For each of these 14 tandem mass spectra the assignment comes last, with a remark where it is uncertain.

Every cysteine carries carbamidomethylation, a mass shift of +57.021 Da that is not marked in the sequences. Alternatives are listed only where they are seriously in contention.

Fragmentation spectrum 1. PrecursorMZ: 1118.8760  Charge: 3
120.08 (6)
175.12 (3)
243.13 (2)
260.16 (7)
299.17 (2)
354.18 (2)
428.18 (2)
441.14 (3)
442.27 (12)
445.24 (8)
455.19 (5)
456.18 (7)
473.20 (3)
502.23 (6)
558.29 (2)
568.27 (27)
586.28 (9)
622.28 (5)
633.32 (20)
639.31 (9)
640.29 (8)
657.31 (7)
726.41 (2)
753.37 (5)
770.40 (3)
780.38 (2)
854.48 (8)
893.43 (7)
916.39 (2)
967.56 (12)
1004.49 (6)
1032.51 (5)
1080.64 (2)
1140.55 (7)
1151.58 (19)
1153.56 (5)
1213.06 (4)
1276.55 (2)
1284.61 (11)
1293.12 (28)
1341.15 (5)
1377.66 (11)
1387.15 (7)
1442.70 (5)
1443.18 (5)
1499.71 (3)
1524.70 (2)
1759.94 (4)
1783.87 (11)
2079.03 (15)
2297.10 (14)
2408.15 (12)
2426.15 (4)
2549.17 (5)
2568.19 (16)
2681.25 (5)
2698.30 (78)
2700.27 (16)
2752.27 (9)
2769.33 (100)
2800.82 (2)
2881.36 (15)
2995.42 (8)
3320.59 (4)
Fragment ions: {"y1": 175.12, "y4": 442.27, "y7": 726.41, "y8": 854.48, "y9": 967.56, "y10": 1080.64, "y16": 1759.94, "y19": 2079.03, "y20": 2297.10, "y22 2+": 1293.12, "y23": 2698.30, "y24": 2769.33, "b5": 473.20, "b6": 586.28, "b7": 657.31, "b8": 770.40, "b11": 1276.55, "y20-NH3 2+": 1140.55, "y21-NH3": 2408.15, "y22-NH3": 2568.19, "y22-NH3 2+": 1284.61, "y23-NH3": 2681.25, "y23-NH3 2+": 1341.15, "y24-NH3": 2752.27, "b5-H2O": 455.19, "b5-NH3": 456.18, "b6-H2O": 568.27, "b7-H2O": 639.31, "b7-NH3": 640.29, "b8-NH3": 753.37, "a6": 558.29, "internal-ANL": 299.17, "imm F": 120.08}
Best hit: ETGANLAICQW(+31.99)GFDDEANHLLLQNGLPAVR
Confidence: 0.40
Measured neutral mass: 3353.606 Da

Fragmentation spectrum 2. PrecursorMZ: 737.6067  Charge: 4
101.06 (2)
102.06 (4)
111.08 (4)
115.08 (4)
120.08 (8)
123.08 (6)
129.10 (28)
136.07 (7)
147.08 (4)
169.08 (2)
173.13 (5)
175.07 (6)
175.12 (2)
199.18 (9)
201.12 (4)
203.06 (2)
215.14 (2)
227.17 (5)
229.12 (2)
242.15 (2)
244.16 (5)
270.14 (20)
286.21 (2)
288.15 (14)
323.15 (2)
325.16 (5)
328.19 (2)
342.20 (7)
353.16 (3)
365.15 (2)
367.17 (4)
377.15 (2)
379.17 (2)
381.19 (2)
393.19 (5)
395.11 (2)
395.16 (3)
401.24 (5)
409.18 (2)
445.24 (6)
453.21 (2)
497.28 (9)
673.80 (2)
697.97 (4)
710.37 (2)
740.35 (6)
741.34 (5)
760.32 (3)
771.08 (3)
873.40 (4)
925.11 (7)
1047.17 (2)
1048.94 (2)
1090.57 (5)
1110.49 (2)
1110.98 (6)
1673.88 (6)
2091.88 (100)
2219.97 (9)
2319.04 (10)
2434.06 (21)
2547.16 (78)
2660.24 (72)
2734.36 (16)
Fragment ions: no ion series assigned
Best hit: no reliable match
Measured neutral mass: 2946.398 Da

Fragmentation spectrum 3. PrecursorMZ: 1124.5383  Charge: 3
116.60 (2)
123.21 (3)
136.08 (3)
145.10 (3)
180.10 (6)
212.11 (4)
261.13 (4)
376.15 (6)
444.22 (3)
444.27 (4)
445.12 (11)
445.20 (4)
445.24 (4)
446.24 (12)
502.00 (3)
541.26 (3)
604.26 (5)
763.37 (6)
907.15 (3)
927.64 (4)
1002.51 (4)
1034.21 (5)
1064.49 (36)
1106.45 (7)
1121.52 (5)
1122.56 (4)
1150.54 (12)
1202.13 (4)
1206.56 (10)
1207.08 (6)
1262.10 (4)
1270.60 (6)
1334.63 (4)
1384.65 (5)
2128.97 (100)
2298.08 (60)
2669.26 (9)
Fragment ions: {"y7": 763.37, "y18 2+": 1064.49, "y20": 2298.08, "y23 2+": 1334.63, "b2": 261.13, "b3": 376.15, "b5": 604.26, "imm Y": 136.08}
Best hit: LM(+15.99)DLDVEQLGIPEQEYSCVIKMPSGEFAR picked at isotope +1
Confidence: 0.90
Formula: C146H232N36O49S3
Theoretical neutral mass: 3369.5931 Da
Matched intensity: 33%
Backbone bonds with an ion: 7 of 28
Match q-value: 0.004
Measured neutral mass: 3370.593 Da (M+1 peak)

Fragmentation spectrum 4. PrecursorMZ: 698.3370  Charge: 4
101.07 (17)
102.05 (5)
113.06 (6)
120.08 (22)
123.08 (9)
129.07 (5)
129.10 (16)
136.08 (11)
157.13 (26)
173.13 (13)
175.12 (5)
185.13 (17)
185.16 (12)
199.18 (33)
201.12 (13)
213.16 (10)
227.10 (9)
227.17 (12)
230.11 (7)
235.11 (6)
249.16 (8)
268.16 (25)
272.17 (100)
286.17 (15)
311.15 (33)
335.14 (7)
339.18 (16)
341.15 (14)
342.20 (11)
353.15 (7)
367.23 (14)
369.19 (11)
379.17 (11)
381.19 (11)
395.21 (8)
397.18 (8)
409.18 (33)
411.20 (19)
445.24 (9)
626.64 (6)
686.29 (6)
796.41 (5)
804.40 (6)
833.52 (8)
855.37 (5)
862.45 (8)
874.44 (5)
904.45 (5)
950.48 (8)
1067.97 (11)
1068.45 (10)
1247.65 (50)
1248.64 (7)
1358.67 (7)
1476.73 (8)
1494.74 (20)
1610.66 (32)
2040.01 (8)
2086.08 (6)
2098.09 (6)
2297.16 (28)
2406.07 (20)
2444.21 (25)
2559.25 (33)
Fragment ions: no ion series assigned
Best hit: unidentified
Measured neutral mass: 2789.319 Da

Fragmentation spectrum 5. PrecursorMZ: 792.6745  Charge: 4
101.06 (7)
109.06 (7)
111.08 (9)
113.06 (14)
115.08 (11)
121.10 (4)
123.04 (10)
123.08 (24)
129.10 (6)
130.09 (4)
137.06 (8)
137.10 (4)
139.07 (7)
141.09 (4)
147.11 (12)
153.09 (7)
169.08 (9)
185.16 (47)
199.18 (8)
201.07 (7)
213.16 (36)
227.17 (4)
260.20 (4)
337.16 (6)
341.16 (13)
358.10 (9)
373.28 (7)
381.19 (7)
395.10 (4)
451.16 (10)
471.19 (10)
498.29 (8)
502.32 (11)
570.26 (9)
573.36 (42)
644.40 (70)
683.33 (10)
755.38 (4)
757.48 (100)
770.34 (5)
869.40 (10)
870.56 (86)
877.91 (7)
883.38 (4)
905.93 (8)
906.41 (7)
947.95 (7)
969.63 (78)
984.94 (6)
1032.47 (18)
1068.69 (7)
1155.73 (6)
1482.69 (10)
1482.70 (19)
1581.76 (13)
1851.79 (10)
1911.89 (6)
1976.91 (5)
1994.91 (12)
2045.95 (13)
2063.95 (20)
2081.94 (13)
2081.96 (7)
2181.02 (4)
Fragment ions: no ion series assigned
Best hit: no reliable match
Measured neutral mass: 3166.669 Da

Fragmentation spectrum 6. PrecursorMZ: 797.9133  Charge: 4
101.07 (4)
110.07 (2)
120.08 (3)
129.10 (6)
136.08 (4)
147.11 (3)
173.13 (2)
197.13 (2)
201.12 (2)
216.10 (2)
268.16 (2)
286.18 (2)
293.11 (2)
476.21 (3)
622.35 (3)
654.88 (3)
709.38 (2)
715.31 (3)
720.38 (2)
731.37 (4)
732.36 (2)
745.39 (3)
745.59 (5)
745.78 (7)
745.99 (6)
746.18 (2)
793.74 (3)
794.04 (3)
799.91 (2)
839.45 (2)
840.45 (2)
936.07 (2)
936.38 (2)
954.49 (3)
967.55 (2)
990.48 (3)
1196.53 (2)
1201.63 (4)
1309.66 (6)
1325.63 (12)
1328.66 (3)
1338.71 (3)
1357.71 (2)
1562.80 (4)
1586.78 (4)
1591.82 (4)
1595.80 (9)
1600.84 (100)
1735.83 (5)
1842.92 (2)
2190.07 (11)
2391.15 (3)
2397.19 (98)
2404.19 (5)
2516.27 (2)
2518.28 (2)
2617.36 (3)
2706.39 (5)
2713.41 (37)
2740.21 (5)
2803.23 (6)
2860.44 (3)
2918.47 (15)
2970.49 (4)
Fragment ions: no ion series assigned
Best hit: not identified
Measured neutral mass: 3187.624 Da

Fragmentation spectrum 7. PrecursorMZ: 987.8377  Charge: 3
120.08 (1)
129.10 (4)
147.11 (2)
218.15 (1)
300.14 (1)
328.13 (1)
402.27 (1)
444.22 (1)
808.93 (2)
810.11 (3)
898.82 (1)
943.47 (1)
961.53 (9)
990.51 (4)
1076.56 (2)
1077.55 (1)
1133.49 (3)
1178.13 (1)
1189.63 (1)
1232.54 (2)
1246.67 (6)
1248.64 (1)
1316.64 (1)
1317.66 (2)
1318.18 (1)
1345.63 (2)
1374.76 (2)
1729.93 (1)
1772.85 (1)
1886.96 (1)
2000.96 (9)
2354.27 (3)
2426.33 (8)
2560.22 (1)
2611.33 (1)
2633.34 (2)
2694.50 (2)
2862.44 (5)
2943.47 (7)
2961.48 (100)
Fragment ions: no ion series assigned
Best hit: none found
Measured neutral mass: 2960.491 Da

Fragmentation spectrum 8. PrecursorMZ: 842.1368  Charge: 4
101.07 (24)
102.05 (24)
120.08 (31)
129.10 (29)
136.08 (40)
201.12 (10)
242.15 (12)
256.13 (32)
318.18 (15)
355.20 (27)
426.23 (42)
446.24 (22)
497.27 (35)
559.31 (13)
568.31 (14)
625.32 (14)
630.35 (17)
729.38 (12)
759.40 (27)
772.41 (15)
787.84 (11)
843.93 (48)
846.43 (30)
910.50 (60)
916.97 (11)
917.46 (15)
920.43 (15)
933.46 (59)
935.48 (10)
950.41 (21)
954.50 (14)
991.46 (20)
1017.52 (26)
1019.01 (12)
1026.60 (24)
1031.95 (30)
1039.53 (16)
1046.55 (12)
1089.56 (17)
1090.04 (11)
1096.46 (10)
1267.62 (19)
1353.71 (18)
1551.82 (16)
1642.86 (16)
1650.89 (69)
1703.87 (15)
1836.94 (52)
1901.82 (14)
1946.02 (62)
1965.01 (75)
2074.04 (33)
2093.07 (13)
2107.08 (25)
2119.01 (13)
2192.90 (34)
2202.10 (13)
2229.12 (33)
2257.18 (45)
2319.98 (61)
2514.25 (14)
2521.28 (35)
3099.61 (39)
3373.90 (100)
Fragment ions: {"y4": 446.24, "y5": 559.31, "y6": 630.35, "y7": 759.40, "y8": 846.43, "y9": 933.46, "y10": 1046.55, "b16 2+": 950.41, "b17 2+": 1031.95, "b18 2+": 1096.46, "b19": 2319.98, "imm Q": 101.07, "imm E": 102.05, "imm F": 120.08, "imm Y": 136.08}
Best hit: AK(+68.03)VDEFPLCGHM(+15.99)VSDEYEQLSSEALEAAR
Confidence: 0.25
Measured neutral mass: 3364.518 Da

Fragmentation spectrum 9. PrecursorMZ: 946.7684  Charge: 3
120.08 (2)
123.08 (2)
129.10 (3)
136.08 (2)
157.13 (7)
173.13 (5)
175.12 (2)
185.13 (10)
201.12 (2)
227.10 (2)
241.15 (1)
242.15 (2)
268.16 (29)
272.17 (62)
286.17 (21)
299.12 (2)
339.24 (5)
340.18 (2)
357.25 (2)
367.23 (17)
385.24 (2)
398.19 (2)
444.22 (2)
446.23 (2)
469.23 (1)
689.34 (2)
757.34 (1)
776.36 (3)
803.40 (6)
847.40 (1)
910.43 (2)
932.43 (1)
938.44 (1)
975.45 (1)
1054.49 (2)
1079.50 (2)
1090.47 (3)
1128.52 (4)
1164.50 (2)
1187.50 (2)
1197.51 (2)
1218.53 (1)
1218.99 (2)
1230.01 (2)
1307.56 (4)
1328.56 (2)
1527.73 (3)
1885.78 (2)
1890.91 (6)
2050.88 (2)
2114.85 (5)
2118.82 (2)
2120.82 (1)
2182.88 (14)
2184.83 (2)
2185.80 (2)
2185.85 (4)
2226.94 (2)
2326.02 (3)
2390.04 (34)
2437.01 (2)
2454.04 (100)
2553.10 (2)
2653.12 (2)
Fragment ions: no ion series assigned
Best hit: unassigned
Measured neutral mass: 2837.283 Da

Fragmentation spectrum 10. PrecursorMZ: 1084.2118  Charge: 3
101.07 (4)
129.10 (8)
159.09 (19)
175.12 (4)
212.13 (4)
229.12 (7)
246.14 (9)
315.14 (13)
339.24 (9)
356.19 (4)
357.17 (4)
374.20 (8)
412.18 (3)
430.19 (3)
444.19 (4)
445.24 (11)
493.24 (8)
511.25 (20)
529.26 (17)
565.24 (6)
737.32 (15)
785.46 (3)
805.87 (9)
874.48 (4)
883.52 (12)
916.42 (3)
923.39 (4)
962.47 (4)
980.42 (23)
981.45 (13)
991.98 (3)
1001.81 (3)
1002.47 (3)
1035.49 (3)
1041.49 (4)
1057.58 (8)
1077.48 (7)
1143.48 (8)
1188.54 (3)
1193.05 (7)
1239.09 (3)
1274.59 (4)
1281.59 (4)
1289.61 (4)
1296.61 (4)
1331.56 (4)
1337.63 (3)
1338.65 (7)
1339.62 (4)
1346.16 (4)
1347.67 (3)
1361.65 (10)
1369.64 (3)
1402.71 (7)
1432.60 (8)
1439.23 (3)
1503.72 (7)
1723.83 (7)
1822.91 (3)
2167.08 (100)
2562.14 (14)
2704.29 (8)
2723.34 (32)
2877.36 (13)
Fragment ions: {"y2": 246.14, "y3": 374.20, "y24 2+": 1361.65, "b5": 430.19, "b6": 529.26, "b25 2+": 1289.61, "b26 2+": 1346.16, "b27": 2877.36, "b27 2+": 1439.23, "y2-NH3": 229.12, "y3-H2O": 356.19, "y3-NH3": 357.17, "y17-NH3 2+": 916.42, "y24-H2O": 2704.29, "y25-NH3 2+": 1402.71, "b5-H2O": 412.18, "b6-H2O": 511.25, "b26-NH3 2+": 1337.63, "imm Q": 101.07, "imm W": 159.09}
Best hit: SGSPTVPIK(+68.03)PPCIPNGKENFSGGTSLWQNI
Confidence: 0.25
Alternatives: SGSPTVPIKPPCIPNGK(+68.03)ENFSGGTSLWQNI, probability 0.10
Measured neutral mass: 3249.614 Da

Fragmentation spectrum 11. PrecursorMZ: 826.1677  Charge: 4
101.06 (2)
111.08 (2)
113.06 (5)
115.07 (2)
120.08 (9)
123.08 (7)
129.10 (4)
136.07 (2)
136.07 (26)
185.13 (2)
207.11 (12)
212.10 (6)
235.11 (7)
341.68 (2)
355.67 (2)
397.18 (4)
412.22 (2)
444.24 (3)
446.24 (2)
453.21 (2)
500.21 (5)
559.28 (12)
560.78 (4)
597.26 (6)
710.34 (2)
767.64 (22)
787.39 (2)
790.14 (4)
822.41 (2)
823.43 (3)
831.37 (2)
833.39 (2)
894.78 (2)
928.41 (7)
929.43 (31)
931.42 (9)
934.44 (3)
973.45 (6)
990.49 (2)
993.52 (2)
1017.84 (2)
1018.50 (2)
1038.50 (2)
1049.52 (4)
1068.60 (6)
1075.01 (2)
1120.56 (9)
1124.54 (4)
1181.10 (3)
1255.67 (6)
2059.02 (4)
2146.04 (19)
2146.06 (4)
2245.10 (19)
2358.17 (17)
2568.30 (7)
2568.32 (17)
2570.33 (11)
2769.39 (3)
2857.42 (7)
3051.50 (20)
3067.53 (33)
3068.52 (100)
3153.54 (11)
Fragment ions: no ion series assigned
Best hit: no confident match
Measured neutral mass: 3300.642 Da

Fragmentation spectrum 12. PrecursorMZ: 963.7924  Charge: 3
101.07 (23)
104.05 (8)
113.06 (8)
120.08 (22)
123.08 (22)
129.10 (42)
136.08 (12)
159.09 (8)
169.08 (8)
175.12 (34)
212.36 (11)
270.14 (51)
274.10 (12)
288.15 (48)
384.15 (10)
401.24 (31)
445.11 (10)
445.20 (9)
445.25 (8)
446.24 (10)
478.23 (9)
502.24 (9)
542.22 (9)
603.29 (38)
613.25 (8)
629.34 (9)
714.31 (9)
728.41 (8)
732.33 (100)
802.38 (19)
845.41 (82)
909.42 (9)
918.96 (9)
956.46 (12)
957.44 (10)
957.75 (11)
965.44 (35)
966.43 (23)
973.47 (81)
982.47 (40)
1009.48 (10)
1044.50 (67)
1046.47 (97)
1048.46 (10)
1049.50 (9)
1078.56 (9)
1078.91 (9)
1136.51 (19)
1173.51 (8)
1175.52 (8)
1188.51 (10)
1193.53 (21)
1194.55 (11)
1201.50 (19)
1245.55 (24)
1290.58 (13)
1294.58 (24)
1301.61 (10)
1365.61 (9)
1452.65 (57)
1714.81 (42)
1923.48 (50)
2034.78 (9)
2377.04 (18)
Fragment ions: no ion series assigned
Best hit: none found
Measured neutral mass: 2888.355 Da

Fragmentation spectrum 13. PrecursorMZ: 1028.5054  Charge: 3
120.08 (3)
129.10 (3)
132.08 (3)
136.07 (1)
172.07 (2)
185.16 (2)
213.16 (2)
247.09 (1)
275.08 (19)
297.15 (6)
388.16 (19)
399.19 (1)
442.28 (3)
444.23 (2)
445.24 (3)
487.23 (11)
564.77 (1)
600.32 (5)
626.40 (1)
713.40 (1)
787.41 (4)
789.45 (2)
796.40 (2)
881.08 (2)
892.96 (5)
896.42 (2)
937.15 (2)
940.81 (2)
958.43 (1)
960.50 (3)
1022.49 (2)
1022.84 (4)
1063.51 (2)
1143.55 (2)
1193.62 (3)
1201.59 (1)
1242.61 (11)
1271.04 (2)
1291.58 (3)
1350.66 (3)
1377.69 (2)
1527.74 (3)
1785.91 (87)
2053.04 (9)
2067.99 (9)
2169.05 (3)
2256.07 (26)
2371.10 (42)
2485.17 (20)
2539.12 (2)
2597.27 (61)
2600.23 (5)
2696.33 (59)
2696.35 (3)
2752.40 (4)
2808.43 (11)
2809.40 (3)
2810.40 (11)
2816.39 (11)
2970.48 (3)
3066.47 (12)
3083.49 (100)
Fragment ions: {"y4": 442.28, "y6": 626.40, "y16": 2067.99, "y17": 2169.05, "y18": 2256.07, "y19": 2371.10, "y20 2+": 1242.61, "y21": 2597.27, "y22": 2696.35, "y23": 2809.40, "y23 3+": 937.15, "b2": 275.08, "b3": 388.16, "b4": 487.23, "b5": 600.32, "b6": 713.40, "a2": 247.09, "parent-H2O 3+": 1022.49, "parent-NH3 3+": 1022.84, "parent": 3083.49, "internal-YALP": 445.24, "imm Y": 136.07}
Best hit: NCIVLIDSTPYRQW(+31.99)YESHYALPLGR
Confidence: 0.30
Measured neutral mass: 3082.494 Da

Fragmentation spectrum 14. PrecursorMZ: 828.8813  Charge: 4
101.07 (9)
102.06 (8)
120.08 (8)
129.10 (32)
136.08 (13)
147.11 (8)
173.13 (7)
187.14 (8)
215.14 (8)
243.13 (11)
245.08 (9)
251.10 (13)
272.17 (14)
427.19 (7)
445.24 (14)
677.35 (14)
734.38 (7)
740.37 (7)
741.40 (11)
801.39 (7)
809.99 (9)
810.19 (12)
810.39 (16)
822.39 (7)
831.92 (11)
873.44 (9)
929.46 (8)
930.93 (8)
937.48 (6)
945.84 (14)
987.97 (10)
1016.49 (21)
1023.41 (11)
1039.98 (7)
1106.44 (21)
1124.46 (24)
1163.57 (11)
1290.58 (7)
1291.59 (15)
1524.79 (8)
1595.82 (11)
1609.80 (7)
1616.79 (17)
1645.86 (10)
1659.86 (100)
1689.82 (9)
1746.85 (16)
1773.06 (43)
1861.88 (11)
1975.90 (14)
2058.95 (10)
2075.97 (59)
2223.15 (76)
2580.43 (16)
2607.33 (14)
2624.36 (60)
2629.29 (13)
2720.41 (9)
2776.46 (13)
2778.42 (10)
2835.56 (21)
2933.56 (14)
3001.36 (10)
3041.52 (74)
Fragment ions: {"y1": 147.11, "y11": 1290.58, "y17 2+": 930.93, "y18 2+": 987.97, "y19": 2075.97, "b9": 1023.41, "b10": 1124.46, "y1-H2O": 129.10, "y19-NH3": 2058.95, "b10-H2O": 1106.44, "imm Q": 101.07}
Best hit: MM(+31.99)VDKDGDVTITNDGATILSMM(+15.99)DVDHQIAK
Confidence: 0.20
Alternatives: M(+31.99)MVDKDGDVTITNDGATILSMM(+15.99)DVDHQIAK, probability 0.10; M(+31.99)MVDKDGDVTITNDGATILSM(+15.99)MDVDHQIAK, probability 0.05
Measured neutral mass: 3311.496 Da

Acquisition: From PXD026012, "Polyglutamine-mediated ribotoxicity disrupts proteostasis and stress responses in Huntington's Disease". Organisms in this study: Homo sapiens and Mus musculus. Polysome or detergent-resistant aggregate proteins precipitated with methanol-chloroform, reduced, alkylated and trypsin digested in urea. Peptides were separated by nanoLC on a C18 EASY-Spray column and analysed by data-dependent MS/MS on a Q Exactive Plus or Orbitrap Elite. enzyme=trypsin. Peaks come from MaxQuant's processed lists, in which most multiply charged fragments are given as 1+.